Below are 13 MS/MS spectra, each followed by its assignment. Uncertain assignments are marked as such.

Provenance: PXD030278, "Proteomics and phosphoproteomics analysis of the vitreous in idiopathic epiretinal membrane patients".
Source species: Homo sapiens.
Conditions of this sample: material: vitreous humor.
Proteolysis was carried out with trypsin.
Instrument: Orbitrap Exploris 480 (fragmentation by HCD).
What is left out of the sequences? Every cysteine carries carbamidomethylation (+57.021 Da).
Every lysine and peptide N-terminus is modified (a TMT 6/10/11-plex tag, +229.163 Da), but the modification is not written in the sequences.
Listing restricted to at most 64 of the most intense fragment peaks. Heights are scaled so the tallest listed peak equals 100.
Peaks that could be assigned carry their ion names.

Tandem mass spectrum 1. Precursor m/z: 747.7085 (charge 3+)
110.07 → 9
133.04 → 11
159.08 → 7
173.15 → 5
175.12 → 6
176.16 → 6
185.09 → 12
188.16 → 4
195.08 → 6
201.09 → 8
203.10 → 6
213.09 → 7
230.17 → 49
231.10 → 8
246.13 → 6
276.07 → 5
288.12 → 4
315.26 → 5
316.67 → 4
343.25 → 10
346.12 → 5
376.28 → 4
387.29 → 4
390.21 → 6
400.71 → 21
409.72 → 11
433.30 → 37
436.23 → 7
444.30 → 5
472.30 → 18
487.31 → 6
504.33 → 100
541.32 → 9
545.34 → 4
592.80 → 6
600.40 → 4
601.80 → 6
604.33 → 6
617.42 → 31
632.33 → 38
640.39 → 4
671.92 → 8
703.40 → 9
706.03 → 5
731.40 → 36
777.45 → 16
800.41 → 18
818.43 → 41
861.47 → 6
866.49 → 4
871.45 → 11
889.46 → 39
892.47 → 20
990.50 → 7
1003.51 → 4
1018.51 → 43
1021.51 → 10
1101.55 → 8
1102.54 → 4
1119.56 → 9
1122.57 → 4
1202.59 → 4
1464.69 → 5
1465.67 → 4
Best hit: none found

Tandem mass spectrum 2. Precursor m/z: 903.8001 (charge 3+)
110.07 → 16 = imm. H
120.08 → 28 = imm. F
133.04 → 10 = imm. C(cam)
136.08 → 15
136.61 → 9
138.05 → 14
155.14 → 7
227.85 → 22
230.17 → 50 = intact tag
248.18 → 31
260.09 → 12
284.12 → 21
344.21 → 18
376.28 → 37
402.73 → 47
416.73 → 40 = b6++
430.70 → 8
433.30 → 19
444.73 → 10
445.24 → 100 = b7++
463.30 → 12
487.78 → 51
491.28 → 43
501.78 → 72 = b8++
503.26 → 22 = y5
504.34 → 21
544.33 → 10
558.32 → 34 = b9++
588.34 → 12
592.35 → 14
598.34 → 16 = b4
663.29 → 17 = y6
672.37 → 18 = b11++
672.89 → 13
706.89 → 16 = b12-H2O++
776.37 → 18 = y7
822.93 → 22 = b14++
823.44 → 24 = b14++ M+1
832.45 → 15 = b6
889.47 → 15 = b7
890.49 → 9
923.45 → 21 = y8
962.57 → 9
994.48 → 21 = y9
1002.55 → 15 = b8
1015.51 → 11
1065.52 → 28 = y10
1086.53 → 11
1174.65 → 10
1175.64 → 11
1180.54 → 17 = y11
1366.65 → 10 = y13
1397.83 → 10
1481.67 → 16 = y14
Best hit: EVGT[-18.0106]PHGIILDSVDAAFICPGSSR - 45% / E[-18.0106]VGTPHGIILDSVDAAFICPGSSR - 40%
Same sequence; the site is what is uncertain.

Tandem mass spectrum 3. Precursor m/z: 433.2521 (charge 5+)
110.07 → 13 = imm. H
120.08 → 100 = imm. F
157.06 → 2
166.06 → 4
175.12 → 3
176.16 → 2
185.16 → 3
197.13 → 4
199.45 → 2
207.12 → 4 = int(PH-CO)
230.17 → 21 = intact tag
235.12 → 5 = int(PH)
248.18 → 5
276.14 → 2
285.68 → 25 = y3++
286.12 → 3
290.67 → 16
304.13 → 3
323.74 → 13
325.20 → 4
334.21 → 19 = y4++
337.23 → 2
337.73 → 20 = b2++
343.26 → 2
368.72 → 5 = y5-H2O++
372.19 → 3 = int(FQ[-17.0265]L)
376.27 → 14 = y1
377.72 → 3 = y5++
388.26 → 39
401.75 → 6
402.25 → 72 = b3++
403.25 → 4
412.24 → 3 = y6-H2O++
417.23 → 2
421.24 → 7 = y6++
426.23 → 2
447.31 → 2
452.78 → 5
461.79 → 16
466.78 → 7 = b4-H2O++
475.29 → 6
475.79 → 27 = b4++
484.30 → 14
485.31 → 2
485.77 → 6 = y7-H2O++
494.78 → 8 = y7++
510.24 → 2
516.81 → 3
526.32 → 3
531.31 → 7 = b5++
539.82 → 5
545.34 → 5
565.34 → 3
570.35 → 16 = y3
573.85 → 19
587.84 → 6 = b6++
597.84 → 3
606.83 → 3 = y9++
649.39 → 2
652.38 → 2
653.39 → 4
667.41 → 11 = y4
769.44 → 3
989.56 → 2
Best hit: SKEFQ[-17.0265]LFSSPHGK - 75%

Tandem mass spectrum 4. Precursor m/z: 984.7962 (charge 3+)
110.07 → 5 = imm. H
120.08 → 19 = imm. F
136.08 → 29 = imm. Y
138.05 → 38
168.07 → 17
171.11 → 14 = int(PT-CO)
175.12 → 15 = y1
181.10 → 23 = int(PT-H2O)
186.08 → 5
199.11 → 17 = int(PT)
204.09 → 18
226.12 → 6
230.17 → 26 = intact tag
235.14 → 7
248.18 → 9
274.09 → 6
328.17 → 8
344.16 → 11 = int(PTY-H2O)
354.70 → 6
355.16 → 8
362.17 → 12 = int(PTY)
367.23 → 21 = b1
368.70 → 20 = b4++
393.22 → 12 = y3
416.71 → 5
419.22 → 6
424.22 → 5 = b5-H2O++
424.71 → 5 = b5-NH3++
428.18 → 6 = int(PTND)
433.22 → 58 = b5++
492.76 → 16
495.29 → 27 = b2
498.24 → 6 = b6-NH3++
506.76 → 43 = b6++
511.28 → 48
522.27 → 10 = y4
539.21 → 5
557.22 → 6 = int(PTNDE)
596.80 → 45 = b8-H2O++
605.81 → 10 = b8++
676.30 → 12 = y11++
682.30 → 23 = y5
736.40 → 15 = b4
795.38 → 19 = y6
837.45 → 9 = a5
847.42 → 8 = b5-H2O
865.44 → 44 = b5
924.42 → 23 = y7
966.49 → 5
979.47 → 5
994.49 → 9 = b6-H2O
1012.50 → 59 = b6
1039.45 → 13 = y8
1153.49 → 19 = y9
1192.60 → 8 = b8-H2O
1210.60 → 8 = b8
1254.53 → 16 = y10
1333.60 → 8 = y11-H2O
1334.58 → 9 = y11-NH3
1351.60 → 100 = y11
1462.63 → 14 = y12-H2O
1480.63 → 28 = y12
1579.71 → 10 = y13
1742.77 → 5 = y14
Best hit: HQP[+15.9949]QEFPTYVEPTNDEICEAFR - 70%

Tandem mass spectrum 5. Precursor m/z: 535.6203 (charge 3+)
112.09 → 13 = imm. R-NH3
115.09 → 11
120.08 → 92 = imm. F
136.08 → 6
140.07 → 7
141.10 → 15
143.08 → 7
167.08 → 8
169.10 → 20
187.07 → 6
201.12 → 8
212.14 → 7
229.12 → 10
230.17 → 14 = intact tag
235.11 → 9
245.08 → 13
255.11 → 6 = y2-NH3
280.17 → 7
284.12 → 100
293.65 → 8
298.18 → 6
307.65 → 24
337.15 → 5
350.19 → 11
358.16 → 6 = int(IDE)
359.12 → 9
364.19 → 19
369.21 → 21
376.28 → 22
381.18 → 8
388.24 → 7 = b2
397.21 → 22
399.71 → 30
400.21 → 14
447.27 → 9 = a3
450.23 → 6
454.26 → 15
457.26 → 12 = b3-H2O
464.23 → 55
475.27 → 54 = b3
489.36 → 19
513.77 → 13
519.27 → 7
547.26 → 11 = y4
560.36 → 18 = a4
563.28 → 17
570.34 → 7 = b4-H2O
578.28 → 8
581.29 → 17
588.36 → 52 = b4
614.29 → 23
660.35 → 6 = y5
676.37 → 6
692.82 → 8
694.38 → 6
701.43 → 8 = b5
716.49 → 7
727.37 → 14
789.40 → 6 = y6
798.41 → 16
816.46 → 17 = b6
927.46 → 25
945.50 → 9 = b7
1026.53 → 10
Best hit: ASSIIDELFQD[-18.0106]R - 85%
Modifications: dehydration on D11; Elemental formula: C68[13C]4H114N17[15N]O23; Monoisotopic mass: 1603.8409 Da; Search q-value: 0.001; Order not shown by the fragments: A1-S2, F9-R12

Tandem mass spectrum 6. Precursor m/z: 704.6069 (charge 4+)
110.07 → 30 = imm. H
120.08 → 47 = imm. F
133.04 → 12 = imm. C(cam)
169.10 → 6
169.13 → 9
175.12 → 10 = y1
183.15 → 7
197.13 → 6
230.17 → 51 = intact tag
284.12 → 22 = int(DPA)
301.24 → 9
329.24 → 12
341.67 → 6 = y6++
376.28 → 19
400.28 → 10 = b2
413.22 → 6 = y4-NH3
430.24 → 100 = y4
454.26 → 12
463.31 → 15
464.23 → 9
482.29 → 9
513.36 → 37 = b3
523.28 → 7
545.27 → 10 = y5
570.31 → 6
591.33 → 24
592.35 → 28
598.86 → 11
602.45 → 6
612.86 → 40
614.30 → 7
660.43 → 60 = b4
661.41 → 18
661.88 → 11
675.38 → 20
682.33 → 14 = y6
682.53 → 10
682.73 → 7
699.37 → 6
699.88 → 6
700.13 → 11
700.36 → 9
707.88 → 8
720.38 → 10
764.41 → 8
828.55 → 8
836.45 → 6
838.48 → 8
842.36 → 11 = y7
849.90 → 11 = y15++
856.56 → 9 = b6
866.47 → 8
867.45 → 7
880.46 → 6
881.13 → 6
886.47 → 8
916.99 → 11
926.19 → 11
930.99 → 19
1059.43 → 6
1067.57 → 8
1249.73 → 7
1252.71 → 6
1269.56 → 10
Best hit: GLLFPVCTPLPVEGELCHDPASR + a sodium ion in place of a proton (+21.982 Da) (site open) - 40%

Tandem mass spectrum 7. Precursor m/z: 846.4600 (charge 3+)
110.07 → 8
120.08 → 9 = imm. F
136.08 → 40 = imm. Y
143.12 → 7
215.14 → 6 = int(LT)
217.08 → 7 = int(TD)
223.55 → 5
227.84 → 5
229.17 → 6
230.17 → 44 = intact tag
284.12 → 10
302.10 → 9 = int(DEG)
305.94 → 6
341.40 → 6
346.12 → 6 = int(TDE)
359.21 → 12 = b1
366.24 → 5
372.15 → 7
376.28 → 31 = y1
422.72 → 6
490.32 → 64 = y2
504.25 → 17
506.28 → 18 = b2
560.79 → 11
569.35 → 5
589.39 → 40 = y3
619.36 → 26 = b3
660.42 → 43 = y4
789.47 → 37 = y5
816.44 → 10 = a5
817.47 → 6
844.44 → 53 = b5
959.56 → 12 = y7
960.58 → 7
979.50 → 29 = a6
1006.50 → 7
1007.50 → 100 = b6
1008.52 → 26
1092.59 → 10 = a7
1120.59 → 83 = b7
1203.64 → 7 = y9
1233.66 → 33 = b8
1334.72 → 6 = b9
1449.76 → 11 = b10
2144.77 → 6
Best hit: EFLE[-18.0106]NYLLTDEGLEAVNK - 90%
Modifications: dehydration on E4; Elemental formula: C110[13C]8H183N23[15N]2O36; Monoisotopic mass: 2536.3467 Da; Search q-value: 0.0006; Order not shown by the fragments: E4-N5, G12-L13

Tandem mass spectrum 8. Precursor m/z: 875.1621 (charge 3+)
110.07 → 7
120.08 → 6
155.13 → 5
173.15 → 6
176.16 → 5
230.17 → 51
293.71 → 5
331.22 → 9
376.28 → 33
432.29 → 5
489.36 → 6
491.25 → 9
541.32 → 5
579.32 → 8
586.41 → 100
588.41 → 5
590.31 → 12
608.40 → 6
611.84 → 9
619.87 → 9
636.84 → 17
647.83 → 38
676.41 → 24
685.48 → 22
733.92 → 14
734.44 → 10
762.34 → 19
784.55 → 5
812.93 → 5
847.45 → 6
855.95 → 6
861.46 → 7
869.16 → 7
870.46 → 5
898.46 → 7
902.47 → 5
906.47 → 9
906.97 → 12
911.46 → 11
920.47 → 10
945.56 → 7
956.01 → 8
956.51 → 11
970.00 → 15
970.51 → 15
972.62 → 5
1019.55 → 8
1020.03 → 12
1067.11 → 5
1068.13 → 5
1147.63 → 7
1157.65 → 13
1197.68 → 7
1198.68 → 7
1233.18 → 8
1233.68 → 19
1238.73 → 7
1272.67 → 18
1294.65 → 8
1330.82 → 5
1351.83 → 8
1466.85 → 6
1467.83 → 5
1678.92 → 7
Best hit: unknown

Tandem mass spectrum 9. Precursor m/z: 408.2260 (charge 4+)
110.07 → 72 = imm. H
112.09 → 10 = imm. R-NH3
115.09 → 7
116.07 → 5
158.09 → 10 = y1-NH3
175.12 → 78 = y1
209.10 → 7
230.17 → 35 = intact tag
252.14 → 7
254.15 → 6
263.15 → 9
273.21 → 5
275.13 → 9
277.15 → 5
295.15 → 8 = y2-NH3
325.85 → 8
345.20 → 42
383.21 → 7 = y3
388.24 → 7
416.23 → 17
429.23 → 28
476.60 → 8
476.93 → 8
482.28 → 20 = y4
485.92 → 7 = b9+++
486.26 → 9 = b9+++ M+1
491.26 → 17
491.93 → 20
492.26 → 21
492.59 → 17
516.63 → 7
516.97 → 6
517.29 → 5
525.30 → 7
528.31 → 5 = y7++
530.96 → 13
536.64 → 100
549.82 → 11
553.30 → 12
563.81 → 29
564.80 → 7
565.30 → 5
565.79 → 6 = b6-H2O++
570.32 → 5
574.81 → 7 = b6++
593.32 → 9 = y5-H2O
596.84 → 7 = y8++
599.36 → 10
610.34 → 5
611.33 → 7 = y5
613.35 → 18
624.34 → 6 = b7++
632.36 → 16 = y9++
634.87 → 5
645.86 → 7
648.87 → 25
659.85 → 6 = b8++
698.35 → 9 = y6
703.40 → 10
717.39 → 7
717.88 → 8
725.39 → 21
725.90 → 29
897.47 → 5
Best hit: DAHKSEVAHR with a sodium ion in place of a proton (+21.982 Da); the site is not settled - 90%

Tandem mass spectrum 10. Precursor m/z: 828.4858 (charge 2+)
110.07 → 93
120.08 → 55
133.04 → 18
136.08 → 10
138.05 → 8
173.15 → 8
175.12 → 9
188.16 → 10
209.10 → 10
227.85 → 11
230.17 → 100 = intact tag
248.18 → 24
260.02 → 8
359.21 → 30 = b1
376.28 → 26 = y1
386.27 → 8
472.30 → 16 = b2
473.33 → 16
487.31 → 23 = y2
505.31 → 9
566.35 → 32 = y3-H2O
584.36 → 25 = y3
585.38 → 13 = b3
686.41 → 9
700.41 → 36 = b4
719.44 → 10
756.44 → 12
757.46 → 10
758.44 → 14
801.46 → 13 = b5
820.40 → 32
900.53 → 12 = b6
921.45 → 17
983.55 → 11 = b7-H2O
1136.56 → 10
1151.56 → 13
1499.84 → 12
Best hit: ELLDTVTAPQ[-17.0265]K - 75%

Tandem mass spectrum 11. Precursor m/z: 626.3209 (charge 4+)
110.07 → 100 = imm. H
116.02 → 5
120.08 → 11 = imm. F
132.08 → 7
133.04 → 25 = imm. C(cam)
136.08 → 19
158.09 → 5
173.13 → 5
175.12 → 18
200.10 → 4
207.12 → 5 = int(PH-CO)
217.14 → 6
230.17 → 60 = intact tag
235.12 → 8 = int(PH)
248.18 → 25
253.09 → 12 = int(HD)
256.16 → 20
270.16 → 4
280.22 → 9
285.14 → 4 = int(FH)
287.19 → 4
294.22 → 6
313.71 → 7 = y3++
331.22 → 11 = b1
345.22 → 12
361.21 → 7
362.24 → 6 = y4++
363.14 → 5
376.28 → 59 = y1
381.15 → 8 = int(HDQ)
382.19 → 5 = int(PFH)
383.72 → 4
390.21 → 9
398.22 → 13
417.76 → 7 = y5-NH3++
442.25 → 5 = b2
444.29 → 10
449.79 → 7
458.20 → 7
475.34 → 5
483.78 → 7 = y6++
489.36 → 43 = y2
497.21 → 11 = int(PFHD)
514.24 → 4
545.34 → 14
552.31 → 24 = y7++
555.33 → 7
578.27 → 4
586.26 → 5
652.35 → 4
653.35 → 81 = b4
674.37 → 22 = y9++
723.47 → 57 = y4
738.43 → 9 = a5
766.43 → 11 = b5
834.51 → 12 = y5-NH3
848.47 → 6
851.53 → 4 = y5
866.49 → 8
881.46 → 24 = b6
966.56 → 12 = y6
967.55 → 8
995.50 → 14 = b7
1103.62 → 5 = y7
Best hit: TQ[-17.0265]PNLDNCPFHDQPHLK - 65% / TQPN[-17.0265]LDNCPFHDQPHLK - 5%
Same sequence; the site is what is uncertain.

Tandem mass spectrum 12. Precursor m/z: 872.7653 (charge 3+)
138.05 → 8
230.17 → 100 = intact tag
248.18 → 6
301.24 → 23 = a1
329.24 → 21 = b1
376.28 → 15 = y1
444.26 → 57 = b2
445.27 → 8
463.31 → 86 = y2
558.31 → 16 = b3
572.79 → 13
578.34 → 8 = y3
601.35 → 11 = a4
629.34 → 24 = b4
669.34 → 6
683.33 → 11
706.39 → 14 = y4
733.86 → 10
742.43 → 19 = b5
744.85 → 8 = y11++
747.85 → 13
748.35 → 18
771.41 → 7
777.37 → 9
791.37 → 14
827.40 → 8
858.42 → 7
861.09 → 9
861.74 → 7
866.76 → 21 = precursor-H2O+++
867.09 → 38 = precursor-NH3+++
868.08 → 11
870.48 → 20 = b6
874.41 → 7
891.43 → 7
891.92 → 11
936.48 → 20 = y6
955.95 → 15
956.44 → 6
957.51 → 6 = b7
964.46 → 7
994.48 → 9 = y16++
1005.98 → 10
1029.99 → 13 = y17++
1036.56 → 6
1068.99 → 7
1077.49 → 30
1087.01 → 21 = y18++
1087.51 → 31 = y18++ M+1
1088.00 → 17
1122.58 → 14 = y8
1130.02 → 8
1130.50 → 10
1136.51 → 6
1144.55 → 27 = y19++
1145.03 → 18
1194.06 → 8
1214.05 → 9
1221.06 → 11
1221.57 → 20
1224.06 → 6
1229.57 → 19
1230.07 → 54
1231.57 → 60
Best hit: VDNALQSGNSQESVTEQDSK and a sodium ion in place of a proton (+21.982 Da), position not fixed by the fragments - 90%

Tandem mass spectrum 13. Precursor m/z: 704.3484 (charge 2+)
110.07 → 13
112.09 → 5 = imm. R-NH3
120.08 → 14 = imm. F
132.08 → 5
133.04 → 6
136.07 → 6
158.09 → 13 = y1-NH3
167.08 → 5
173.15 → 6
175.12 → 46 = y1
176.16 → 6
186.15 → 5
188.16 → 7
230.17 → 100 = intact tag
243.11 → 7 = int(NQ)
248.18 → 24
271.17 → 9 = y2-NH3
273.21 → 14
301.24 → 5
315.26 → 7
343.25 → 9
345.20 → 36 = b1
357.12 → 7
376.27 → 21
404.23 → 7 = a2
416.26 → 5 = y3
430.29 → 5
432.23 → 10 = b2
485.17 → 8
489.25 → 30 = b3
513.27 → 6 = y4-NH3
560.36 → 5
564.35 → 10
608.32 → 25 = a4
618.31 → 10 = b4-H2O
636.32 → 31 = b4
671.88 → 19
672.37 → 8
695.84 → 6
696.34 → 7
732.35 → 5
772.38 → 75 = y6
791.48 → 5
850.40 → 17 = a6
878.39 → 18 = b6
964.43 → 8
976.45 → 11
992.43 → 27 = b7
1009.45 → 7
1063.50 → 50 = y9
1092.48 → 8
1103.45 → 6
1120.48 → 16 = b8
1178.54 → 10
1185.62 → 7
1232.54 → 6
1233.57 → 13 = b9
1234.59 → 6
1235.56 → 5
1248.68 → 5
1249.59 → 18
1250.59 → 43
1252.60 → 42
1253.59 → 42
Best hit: DSGFQ[-17.0265]MNQLR - 65% / DSGFQMN[-17.0265]QLR - 5%
Same sequence; the site is what is uncertain.